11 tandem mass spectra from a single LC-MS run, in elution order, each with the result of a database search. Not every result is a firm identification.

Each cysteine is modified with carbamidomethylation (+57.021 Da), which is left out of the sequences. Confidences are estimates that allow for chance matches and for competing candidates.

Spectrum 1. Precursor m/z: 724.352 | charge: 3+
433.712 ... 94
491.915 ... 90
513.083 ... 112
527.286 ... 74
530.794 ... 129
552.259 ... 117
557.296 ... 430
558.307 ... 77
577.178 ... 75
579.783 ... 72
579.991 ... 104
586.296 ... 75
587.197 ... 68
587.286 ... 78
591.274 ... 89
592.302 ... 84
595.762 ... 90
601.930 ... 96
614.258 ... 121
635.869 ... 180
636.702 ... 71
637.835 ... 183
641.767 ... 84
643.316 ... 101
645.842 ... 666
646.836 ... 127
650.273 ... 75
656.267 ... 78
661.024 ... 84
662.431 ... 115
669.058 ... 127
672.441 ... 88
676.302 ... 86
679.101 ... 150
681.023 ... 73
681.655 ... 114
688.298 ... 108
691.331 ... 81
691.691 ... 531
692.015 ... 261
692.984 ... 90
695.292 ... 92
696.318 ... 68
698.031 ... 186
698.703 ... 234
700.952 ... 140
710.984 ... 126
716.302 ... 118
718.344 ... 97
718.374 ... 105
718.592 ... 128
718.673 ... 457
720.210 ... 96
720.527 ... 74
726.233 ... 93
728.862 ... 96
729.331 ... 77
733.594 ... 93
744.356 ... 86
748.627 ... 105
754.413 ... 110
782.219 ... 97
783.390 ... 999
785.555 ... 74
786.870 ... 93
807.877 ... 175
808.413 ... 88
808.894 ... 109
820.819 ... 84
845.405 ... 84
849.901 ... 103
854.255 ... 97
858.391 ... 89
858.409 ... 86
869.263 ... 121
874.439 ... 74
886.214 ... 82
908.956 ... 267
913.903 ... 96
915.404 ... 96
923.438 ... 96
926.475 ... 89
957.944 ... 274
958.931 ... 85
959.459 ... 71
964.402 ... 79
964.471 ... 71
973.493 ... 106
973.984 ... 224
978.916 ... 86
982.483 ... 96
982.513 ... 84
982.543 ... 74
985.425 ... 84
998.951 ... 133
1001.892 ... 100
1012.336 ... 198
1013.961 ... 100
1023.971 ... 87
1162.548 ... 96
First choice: KQAQEQLRPQT(+79.97)PEPVEGR [fairly confident]
Elemental formula: C88H148N29O33P | Theoretical neutral mass: 2170.0532 Da | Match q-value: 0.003
Peak labels:
y8-H3PO4 2+ 433.71
EQLR internal 527.29
PEPVE internal 552.26
y5 557.30
b11-H3PO4 2+ 645.84
y17 3+ 681.66
precursor-H3PO4 3+ 691.69
b6-NH3 696.32
precursor-H2O 3+ 718.34
precursor-NH3 3+ 718.67
y7 783.39
b13 2+ 807.88
b7-H2O 808.41
y14 2+ 858.39
y16-H3PO4 2+ 908.96
y16 2+ 957.94
y8 964.40

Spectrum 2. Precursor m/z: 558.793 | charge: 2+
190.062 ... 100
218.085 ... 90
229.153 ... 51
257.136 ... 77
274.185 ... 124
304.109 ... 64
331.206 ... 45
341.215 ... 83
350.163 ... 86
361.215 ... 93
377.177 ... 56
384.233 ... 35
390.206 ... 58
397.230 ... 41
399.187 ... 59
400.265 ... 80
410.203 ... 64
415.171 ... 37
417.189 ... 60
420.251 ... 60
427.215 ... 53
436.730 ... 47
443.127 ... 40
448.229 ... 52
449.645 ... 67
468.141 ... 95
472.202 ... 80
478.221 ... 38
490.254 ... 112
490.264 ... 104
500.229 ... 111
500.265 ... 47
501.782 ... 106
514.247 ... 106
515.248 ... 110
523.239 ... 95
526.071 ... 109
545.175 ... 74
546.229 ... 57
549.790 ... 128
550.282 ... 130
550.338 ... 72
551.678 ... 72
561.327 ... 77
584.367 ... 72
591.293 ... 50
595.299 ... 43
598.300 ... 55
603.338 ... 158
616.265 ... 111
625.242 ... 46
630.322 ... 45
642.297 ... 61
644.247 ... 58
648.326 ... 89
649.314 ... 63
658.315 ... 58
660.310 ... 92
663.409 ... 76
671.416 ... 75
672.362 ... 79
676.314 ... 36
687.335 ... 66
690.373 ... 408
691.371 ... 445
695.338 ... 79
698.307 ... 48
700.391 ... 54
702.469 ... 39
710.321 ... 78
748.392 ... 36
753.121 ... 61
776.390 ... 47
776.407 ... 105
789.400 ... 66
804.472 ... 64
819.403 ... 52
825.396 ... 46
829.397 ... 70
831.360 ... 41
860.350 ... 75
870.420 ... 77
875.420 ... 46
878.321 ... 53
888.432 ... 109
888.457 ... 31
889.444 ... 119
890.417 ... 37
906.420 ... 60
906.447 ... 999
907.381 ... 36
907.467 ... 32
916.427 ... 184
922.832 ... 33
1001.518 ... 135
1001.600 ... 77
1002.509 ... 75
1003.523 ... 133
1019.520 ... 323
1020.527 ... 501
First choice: PISESLESVR [confident]
Elemental formula: C47H81N13O18 | Theoretical neutral mass: 1115.5823 Da | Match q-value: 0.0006
Peak labels:
y2 274.19
SES internal 304.11
y3 361.22
b4 427.22
y4 490.25
b5 514.25
precursor-H2O 2+ 549.79
precursor-NH3 2+ 550.28
y5 603.34
y6-H2O 672.36
y6 690.37
b8-H2O 825.40
y8-H2O 888.43
y8 906.45
y9-H2O 1001.52
y9-NH3 1002.51
y9 1019.52

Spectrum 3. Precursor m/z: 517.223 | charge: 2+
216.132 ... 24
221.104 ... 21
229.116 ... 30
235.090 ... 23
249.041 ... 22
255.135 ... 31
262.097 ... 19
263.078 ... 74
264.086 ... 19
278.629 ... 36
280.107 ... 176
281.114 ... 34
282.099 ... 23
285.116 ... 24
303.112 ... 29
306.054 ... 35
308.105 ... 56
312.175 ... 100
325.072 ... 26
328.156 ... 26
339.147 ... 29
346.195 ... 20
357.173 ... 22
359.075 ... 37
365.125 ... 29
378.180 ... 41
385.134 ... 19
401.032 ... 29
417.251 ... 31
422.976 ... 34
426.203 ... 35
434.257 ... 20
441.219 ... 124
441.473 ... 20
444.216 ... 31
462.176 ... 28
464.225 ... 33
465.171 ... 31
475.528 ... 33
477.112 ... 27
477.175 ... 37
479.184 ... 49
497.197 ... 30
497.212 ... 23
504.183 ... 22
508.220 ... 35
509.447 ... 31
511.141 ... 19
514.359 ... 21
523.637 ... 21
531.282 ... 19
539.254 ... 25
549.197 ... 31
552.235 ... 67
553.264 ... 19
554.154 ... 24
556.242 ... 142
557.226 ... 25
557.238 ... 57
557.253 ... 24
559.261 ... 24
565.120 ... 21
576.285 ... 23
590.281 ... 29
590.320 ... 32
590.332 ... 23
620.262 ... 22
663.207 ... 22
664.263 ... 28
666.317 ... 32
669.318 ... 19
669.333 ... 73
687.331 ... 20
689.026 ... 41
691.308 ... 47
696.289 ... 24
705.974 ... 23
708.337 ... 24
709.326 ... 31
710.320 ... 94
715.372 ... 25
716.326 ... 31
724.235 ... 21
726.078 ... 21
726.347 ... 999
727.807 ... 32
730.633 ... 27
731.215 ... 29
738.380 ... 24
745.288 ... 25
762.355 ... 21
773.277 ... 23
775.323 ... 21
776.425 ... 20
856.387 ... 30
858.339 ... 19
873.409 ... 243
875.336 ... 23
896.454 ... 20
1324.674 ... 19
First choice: CFGLDEHR [confident]
Elemental formula: C43H64N14O14S | Theoretical neutral mass: 1032.4447 Da | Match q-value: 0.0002 | Cleavage: one end was not made by the enzyme
Peak labels:
LD internal 229.12
y4 2+ 278.63
a2 280.11
b2 308.11
y2 312.18
b3 365.13
y3 441.22
precursor-H2O 2+ 508.22
y4 556.24
y5 669.33
y6-H2O 708.34
y6-NH3 709.33
y6 726.35
y7-NH3 856.39
y7 873.41

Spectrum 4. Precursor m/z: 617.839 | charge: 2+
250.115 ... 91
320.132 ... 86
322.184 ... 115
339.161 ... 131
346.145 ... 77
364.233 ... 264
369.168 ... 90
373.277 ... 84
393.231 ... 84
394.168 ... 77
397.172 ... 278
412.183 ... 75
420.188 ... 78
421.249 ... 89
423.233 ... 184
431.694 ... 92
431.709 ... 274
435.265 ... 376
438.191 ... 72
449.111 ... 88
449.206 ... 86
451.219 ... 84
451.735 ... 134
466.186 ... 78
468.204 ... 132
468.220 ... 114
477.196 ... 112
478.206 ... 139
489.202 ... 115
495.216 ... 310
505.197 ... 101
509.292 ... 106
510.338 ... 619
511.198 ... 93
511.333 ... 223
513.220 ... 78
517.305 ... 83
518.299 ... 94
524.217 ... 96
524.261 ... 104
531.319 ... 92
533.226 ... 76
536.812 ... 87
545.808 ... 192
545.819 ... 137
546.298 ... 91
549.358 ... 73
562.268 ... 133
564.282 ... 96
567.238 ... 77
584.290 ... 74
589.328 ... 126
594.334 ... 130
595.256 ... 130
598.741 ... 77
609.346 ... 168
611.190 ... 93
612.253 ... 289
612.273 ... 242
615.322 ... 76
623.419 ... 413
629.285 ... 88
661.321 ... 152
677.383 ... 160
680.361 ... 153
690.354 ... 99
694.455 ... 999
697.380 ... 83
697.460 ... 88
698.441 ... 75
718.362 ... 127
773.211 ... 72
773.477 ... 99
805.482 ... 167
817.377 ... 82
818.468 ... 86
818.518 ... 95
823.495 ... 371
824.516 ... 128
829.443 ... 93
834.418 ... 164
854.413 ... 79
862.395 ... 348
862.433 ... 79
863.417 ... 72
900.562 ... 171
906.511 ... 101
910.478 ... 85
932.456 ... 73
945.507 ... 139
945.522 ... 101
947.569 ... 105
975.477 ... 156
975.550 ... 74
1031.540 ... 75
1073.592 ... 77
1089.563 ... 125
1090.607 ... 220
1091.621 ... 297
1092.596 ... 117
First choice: GSGN(-17.03)LEAIHIIK [leaning]
Peak labels:
AIH internal 322.18
IHI internal 364.23
y3 373.28
b5-H2O 394.17
GN(-17.03)LE internal 397.17
b5 412.18
b9 2+ 431.71
AIHI internal 435.27
y4 510.34
y9 2+ 517.31
y10-H2O 2+ 536.81
y10 2+ 545.82
y11 2+ 589.33
b7 612.25
y5 623.42
y6 694.46
y7-H2O 805.48
y7 823.50
b9 862.40
b10 975.48
y10-NH3 1073.59
y10 1090.61

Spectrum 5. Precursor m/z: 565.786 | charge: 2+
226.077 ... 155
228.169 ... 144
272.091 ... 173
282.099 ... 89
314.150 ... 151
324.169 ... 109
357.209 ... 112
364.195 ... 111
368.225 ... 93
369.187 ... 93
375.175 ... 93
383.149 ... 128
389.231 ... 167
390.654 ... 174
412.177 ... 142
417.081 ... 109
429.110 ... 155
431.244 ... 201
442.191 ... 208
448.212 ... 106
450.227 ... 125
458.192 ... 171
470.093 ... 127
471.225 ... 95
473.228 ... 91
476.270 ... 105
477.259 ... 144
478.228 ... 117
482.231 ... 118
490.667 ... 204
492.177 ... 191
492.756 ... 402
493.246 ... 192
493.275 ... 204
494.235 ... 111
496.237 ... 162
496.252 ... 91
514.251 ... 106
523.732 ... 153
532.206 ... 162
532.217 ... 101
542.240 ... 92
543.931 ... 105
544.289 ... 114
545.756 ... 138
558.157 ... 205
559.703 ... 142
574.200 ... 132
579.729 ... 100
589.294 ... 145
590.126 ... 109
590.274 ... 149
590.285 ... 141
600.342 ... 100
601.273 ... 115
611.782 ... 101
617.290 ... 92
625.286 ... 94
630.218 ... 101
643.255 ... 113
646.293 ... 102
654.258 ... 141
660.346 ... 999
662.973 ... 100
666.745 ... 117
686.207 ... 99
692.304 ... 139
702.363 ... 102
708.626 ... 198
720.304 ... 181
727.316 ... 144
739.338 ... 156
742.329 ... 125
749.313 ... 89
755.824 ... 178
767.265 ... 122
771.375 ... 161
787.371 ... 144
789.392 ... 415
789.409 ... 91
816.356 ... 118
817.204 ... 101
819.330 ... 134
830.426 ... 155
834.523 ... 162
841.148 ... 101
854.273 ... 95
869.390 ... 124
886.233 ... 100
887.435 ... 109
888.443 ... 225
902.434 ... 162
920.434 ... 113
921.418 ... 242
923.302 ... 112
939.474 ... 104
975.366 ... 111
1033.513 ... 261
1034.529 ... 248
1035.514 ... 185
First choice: PLMEPSSIEK [confident]
Elemental formula: C49H83N11O17S | Theoretical neutral mass: 1129.5689 Da | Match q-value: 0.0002 | Cleavage: one end was not made by the enzyme
Peak labels:
b3-H2O 324.17
y3 389.23
b4 471.23
y4 476.27
y6 660.35
b7 742.33
y7-H2O 771.38
y7 789.39
y8-H2O 902.43
y8 920.43
y9 1033.51

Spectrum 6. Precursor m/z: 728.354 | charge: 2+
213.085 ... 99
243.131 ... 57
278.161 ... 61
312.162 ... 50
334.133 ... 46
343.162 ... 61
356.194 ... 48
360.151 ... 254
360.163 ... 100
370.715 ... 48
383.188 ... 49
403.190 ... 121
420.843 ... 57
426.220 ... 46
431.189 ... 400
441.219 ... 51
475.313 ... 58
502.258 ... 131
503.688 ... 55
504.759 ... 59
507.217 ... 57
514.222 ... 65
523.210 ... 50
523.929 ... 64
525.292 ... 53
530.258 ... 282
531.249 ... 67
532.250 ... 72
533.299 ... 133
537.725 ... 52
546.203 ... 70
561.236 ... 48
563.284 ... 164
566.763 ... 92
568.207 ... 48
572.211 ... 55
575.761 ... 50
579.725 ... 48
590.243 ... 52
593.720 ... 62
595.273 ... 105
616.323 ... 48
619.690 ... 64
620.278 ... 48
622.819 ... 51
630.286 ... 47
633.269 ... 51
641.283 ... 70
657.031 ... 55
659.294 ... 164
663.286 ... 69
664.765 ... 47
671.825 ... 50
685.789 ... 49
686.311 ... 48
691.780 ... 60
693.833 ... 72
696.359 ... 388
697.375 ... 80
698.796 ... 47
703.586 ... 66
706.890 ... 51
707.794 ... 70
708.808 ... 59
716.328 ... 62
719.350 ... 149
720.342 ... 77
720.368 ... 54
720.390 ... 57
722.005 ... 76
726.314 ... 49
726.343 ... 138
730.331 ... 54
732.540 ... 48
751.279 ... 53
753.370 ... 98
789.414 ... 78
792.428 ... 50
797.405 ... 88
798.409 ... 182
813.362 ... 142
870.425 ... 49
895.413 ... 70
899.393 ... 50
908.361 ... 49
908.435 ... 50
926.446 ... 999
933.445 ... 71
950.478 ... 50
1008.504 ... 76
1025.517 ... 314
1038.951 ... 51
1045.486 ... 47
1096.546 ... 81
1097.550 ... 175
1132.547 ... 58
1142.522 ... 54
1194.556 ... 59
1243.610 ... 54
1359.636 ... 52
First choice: PDFAVETYSAISR [confident]
Elemental formula: C65H98N16O22 | Theoretical neutral mass: 1454.7042 Da | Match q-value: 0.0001
Peak labels:
b2 213.09
DFA internal 334.13
b3 360.15
a4 403.19
b4 431.19
a5 502.26
b5 530.26
y5 533.30
b6-H2O 641.28
b6 659.29
y6 696.36
precursor-H2O 2+ 719.35
y7 797.41
y8-H2O 908.44
y8 926.45
y9 1025.52
y10 1096.55
b11 1194.56
y11 1243.61

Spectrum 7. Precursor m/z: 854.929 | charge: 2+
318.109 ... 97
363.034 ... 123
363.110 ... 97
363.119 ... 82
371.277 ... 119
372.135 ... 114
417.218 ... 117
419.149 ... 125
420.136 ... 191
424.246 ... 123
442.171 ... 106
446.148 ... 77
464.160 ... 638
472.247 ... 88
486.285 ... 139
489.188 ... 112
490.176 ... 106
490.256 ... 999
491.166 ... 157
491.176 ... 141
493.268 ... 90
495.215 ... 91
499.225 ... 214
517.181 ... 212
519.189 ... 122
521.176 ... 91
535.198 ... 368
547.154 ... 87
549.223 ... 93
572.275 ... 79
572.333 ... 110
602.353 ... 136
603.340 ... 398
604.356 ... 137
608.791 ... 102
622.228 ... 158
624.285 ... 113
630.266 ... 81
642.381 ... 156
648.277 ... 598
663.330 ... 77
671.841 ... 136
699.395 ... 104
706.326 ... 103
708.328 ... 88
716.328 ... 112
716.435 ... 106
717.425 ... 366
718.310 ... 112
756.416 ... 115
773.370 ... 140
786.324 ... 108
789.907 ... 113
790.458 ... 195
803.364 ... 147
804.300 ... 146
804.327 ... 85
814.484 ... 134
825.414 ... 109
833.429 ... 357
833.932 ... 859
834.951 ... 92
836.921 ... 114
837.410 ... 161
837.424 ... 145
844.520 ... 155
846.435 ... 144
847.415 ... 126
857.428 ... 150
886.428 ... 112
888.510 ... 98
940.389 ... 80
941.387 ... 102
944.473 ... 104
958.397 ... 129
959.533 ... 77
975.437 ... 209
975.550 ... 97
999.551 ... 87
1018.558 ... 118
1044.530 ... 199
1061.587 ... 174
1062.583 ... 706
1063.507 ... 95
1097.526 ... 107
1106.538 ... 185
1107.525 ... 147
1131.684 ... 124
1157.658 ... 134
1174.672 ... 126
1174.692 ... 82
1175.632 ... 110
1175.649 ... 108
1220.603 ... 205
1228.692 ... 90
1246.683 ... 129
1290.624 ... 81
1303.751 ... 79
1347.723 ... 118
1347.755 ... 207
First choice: CAMTALSSK(+43.01)LISQQK [fairly confident]
Elemental formula: C70H125N21O24S2 | Theoretical neutral mass: 1707.8648 Da | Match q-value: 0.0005
Peak labels:
b3 363.12
b4-H2O 446.15
b4 464.16
y4-H2O 472.25
y4 490.26
b5-H2O 517.18
b5 535.20
y5 603.34
b6-H2O 630.27
b6 648.28
y6-NH3 699.40
y6 716.44
b14-NH3 2+ 773.37
b8-H2O 804.33
precursor-NH3 2+ 846.44
b9-H2O 975.44
y9 1061.59
b10 1106.54
y10-NH3 1157.66
y10 1174.67
y11-NH3 1228.69

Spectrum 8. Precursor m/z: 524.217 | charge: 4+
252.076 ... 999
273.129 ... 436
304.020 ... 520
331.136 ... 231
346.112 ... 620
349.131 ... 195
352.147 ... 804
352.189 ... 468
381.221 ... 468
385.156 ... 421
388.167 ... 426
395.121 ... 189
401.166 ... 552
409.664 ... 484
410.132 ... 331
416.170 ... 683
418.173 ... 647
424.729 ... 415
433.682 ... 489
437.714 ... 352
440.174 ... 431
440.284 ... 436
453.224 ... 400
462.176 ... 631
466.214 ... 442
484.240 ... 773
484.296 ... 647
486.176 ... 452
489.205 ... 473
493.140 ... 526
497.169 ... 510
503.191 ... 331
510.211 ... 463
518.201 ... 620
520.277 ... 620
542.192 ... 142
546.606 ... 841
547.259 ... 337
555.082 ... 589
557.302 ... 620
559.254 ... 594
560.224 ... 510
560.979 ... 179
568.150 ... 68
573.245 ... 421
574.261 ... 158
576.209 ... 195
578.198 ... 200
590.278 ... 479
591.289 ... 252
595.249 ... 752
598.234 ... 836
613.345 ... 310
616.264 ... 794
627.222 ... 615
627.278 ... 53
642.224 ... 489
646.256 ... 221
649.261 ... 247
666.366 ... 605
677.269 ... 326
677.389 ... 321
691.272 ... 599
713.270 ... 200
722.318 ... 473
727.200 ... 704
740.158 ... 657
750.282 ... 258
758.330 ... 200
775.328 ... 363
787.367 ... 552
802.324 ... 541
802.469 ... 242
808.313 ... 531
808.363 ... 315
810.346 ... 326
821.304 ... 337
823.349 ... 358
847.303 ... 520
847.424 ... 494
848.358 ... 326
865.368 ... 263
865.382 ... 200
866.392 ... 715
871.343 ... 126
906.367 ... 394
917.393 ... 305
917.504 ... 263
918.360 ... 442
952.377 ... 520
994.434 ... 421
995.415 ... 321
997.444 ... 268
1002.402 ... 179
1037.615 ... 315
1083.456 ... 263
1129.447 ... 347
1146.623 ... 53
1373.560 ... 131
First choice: DNFHYWAS(-18.01)PEGSMHFMR [doubtful] / DNFHYWASPE(-18.01)GSMHFMR [doubtful]
The site of the modification is ambiguous.
Peak labels for the leading candidate:
y3 453.22
y8-NH3 2+ 489.21
b4-NH3 497.17
y14 3+ 573.25
y4 590.28
y11 2+ 616.26
b5 677.27
y6 808.36
y7-NH3 848.36
y7 865.38
y8 994.43
b12 1373.56

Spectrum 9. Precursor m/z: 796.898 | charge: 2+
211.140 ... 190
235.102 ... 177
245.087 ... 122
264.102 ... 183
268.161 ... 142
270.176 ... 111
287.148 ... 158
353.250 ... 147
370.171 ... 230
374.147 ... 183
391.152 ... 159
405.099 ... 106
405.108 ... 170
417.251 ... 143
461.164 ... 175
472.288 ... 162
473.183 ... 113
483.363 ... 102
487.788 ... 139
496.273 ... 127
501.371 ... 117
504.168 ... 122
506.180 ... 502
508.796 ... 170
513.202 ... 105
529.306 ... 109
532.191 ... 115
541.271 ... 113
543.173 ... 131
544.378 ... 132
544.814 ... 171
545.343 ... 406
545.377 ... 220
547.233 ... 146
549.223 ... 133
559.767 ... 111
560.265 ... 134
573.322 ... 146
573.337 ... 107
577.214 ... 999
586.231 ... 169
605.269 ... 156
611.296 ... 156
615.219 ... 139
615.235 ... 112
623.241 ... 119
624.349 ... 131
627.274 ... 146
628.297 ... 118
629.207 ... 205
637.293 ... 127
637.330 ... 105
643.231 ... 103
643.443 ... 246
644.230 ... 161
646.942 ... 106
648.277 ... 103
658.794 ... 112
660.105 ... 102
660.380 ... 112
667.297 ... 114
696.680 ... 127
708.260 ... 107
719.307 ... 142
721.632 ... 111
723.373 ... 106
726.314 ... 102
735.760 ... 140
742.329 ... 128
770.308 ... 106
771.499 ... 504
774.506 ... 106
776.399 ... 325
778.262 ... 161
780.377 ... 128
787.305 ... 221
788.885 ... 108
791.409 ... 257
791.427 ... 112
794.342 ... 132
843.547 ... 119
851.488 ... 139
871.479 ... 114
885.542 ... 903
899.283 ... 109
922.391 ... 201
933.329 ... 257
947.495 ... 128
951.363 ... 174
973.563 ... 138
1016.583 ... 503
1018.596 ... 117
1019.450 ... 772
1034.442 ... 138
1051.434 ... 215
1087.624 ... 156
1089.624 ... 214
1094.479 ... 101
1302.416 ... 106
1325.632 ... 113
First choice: DFENAMNQVKLLK(+43.01) [fairly confident] / DFENAMNQVK(+43.01)LLK [doubtful]
The site of the modification is ambiguous.
Elemental formula: C69H113N19O22S | Theoretical neutral mass: 1591.8028 Da
Peak labels for the leading candidate:
a2 235.10
b2-H2O 245.09
MNQ internal 374.15
b4 506.18
y8 2+ 508.80
y4 544.38
a5 549.22
b5 577.21
b11-NH3 2+ 637.29
y5 643.44
b6 708.26
y6 771.50
y7 885.54
b8-NH3 933.33
y8 1016.58
y9 1087.62

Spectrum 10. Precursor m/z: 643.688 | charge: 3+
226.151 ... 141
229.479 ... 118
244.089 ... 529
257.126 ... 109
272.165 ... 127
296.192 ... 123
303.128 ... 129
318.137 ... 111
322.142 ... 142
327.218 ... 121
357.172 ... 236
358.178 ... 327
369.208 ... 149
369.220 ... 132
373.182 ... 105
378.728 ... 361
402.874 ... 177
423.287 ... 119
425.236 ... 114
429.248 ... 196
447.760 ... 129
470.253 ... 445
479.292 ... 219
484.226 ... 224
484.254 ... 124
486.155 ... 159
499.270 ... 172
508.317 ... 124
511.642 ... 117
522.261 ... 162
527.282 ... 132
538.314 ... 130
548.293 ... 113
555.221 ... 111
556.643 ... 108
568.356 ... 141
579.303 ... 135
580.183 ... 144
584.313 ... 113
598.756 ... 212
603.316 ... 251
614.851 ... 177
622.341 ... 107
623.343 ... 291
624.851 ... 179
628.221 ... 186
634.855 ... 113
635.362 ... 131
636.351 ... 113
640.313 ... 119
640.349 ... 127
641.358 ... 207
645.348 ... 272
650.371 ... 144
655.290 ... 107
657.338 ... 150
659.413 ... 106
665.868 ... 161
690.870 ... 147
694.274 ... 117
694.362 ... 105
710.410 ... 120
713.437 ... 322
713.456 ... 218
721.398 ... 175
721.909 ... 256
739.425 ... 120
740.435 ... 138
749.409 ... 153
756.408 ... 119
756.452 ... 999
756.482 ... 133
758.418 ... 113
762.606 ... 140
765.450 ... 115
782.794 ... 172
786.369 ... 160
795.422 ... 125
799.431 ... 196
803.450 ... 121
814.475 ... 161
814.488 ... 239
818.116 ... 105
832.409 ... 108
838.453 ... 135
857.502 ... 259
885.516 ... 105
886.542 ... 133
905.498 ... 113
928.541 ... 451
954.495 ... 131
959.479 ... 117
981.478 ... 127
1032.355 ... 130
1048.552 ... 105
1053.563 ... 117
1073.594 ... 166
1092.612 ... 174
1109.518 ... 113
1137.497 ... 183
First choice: DQLLLGPTYATPK(+43.01)VLEK [tentative] / DQLLLGPTYATPKVLEK(+43.01) [tentative]
The site of the modification is ambiguous.
Peak labels for the leading candidate:
b2 244.09
b3 357.17
LGPT internal 369.21
y6 2+ 378.73
y7 2+ 429.25
b4 470.25
b6-H2O 622.34
b6-NH3 623.34
y11-H2O 2+ 636.35
b6 640.35
y11 2+ 645.35
y5 659.41
b13 2+ 721.40
y13-NH3 2+ 721.91
y6-NH3 739.43
y6 756.45
b8 838.45
y7 857.50
y8 928.54
y9-H2O 1073.59

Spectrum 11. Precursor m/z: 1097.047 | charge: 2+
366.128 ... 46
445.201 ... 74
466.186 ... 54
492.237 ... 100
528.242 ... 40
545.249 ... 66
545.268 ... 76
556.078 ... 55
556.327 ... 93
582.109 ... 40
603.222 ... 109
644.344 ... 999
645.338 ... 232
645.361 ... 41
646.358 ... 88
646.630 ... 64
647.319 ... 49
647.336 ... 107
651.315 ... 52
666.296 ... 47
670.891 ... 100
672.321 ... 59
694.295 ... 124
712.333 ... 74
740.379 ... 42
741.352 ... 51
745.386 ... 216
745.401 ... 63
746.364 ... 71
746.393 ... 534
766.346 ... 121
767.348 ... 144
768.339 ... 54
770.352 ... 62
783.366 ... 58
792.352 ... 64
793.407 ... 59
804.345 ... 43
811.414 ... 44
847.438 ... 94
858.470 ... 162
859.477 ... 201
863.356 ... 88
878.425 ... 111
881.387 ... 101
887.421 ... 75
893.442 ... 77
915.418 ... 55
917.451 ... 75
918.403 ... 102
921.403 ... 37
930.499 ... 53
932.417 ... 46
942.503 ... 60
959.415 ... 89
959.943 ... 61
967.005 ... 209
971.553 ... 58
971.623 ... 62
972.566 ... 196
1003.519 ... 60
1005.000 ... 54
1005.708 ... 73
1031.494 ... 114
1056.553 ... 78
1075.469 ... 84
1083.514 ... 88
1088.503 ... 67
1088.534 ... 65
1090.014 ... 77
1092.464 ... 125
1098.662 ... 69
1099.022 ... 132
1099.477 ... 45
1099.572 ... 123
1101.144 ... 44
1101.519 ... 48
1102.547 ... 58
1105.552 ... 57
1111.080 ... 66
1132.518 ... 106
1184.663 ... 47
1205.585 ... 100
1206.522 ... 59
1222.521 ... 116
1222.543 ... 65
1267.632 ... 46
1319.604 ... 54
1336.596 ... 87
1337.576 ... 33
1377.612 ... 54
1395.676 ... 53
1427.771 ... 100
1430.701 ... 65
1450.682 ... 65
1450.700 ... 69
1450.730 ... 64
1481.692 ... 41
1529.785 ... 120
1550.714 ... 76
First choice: MEYQLTNENVILTPGPAFR [fairly confident]
Elemental formula: C98H153N25O30S | Theoretical neutral mass: 2192.0936 Da | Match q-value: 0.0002 | Cleavage: one end was not made by the enzyme
Peak labels:
y6 644.34
y7 745.40
b6 766.35
y8 858.47
b7-NH3 863.36
y17 2+ 967.01
y9 971.55
precursor-NH3 2+ 1088.53
y11 1184.66
b10 1222.54
y13 1427.77
b12-H2O 1430.70

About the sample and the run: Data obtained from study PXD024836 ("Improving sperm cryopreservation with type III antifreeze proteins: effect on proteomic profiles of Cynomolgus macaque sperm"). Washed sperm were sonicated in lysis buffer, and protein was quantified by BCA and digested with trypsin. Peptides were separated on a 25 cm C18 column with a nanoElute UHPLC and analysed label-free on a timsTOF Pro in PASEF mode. The sample: organism: Macaca fascicularis; material: sperm. Proteolytic enzyme: trypsin. Tandem mass spectra were obtained on timsTOF Pro.